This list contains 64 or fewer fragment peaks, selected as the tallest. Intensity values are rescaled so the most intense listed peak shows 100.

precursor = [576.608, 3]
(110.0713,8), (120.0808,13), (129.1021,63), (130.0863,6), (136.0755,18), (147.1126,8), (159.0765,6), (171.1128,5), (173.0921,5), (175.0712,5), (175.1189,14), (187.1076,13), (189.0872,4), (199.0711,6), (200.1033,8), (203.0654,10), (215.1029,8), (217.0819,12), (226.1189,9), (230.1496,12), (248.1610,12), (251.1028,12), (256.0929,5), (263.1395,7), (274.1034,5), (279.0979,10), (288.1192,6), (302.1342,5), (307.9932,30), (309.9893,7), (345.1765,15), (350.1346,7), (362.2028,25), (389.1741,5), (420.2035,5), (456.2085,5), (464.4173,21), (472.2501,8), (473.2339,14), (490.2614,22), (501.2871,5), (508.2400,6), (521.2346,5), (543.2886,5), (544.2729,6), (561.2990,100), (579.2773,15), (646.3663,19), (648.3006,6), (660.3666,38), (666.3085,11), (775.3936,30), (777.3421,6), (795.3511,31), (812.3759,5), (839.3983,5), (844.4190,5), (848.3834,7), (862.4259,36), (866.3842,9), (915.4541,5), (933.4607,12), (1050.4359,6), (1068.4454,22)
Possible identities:
1. TKDYASEASDVAQNTK (0.99)
Formula: C71H114N20O30 | Monoisotopic mass: 1726.8010 Da | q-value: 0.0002 | Measured neutral mass: 1726.802 Da | Order taken from the database: T1-K2
Annotated peaks: 147.1126 = y1; 248.1610 = y2; 362.2028 = y3; 490.2614 = y4; 561.2990 = y5; 660.3666 = y6; 775.3936 = y7; 862.4259 = y8; 933.4607 = y9; 230.1496 = b2; 345.1765 = b3; 173.0921 = b3(2+); 508.2400 = b4; 579.2773 = b5; 666.3085 = b6; 795.3511 = b7; 866.3842 = b8; 1068.4454 = b10; 129.1021 = y1-H2O; 130.0863 = y1-NH3; 472.2501 = y4-H2O; 473.2339 = y4-NH3; 543.2886 = y5-H2O; 544.2729 = y5-NH3; 844.4190 = y8-H2O; 915.4541 = y9-H2O; 648.3006 = b6-H2O; 777.3421 = b7-H2O; 389.1741 = b7-H2O(2+); 848.3834 = b8-H2O; 1050.4359 = b10-H2O; 159.0765 = int AS; 171.1128 = int VA; 175.0712 = int SD-CO; 187.1076 = int DV-CO; 189.0872 = int SE-CO; 199.0711 = int SE-H2O; 200.1033 = int AQ; 203.0654 = int SD; 215.1029 = int DV; 217.0819 = int SE; 251.1028 = int DY-CO; 256.0929 = int ASD-H2O; 274.1034 = int ASD; 279.0979 = int DY; 288.1192 = int ASE; 302.1342 = int SDV; 350.1346 = int DYA; 136.0755 = imm(Y)

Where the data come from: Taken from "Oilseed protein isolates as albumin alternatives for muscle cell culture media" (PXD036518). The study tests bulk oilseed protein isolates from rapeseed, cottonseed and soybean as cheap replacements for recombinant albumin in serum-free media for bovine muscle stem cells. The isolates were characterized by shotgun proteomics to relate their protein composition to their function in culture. Protease used: trypsin. Note that the data were acquired on Orbitrap Exploris 480 with HCD fragmentation.